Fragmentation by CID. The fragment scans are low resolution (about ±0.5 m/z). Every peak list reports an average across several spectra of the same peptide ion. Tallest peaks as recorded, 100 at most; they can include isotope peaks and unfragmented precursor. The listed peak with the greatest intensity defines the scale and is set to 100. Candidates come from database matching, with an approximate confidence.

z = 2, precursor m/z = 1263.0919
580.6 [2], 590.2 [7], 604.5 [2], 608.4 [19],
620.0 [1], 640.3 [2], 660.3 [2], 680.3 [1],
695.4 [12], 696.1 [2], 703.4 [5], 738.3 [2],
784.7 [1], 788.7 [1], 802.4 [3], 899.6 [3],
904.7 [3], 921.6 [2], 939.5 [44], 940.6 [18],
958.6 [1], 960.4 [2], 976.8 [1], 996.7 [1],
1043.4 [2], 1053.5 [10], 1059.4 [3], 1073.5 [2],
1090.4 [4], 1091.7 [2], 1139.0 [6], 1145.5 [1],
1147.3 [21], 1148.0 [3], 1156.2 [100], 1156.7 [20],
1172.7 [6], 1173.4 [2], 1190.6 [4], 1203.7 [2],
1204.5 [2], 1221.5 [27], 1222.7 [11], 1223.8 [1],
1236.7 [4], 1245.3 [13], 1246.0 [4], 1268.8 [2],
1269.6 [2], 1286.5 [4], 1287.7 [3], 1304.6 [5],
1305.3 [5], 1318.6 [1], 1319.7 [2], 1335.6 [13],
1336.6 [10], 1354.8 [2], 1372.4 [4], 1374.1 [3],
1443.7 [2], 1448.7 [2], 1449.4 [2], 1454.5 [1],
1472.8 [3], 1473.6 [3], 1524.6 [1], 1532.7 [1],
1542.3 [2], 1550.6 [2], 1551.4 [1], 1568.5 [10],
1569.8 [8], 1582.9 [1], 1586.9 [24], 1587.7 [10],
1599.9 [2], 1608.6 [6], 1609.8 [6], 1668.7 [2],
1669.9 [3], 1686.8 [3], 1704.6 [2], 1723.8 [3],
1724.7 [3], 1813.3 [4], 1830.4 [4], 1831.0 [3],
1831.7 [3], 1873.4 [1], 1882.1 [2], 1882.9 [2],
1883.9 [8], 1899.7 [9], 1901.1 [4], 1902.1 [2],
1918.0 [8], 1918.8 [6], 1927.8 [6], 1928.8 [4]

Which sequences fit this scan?
1. LTPQGTGFDC[Carbamidomethyl]INPANPFSPGYSGK (confident)

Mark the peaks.
mz,ion
608.4,y_6
695.4,y_7
939.5,y_9
1053.5,y_10
1221.5,y_12
1335.6,y_13
1448.7,y_14
1723.8,y_16
1927.8,y_18
1156.2,y_22 2+
802.4,b_8
1190.6,b_11
1304.6,b_12
1472.8,b_14
1586.9,b_15
1831.0,b_17
1918.0,b_18
1204.5,y_12-NH3
1147.3,y_22-H2O 2+
899.6,b_9-H2O
1059.4,b_10-H2O
1172.7,b_11-H2O
1286.5,b_12-H2O
1569.8,b_15-NH3
1899.7,b_18-H2O
940.6,y_9 13C
1222.7,y_12 13C
1336.6,y_13 13C
1724.7,y_16 13C
1918.8,b_18 13C
1928.8,y_18 13C

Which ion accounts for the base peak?
m/z 1156.2 is y_22 2+: the last 22 residues (PQGTGFDCINPANPFSPGYSGK), charge 2+.

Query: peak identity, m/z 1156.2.
The peak at m/z 1156.2 belongs to y_22 2+, i.e. the last 22 residues (PQGTGFDCINPANPFSPGYSGK), charge 2+.

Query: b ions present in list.
b8, b11, b12, b14, b15, b17 and b18.